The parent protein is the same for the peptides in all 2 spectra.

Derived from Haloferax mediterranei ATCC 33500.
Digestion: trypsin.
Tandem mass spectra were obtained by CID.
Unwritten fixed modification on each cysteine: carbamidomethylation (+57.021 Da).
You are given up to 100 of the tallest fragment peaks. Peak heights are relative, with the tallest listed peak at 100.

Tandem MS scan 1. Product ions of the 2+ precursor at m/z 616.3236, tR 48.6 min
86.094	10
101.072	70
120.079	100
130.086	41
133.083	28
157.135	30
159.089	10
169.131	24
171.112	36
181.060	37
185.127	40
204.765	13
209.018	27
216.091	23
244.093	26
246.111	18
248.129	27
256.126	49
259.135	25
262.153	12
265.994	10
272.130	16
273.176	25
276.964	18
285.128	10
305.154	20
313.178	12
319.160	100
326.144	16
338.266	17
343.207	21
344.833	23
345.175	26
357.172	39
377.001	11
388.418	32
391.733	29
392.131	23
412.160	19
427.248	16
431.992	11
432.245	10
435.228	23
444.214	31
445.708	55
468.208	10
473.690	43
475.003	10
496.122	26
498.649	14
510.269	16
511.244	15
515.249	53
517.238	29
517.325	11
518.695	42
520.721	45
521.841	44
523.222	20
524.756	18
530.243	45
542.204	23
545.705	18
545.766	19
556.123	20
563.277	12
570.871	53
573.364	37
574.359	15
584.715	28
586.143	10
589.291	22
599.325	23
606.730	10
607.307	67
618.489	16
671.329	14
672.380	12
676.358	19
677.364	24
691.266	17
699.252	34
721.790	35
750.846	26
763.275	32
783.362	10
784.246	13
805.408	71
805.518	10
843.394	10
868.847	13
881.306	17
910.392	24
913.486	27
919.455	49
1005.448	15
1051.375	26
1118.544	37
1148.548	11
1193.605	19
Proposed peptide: LAQNELMLDGK
Estimated probability: 0.99
Fragment annotation:
86.09	imm L/I
101.07	imm Q
130.09	y1-NH3
157.14	a2
185.13	b2
319.16	y3
357.17	NEL internal
432.25	y4
515.25	y9-H2O++
563.28	y5
607.31	precursor-H2O++
676.36	y6
783.36	b7-NH3
805.41	y7
913.49	b8
919.46	y8
1118.54	y10

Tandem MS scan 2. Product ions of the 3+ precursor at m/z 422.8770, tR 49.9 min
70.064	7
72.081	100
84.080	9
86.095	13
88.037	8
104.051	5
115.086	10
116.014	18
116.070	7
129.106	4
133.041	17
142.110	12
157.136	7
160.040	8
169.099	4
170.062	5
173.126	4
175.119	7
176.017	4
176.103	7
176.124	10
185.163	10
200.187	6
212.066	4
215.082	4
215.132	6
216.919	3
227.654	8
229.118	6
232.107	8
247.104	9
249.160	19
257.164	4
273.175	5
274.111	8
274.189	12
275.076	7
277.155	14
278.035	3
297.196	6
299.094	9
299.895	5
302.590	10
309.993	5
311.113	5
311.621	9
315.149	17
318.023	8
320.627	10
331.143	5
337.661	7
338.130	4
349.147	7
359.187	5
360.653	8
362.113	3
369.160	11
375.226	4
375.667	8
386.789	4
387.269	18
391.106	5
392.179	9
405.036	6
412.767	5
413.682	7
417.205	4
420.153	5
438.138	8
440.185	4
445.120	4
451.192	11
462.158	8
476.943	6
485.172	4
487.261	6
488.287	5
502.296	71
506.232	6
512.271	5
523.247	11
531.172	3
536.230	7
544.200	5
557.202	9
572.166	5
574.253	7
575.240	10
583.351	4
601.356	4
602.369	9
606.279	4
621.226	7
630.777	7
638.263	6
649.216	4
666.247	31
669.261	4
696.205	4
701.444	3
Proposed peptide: YIDNCVDIVR
Estimated probability: 0.99
Fragment annotation:
72.08	imm V
86.10	imm L/I
133.04	imm C(cam)
175.12	y1
249.16	a2
257.16	y2-NH3
274.19	y2
277.16	b2
387.27	y3
392.18	b3
417.21	precursor-NH3+++
502.30	y4
506.23	b4
583.35	y5-H2O
601.36	y5
649.22	b5-NH3
666.25	b5

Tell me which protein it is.
Poly(3-hydroxyalkanoate) polymerase subunit PhaC (phaC, I3R9Z4).

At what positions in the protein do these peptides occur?
YIDNCVDIVR (127-136), LAQNELMLDGK (276-286).

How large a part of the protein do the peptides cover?
In residues: 21 of 492, or 4%.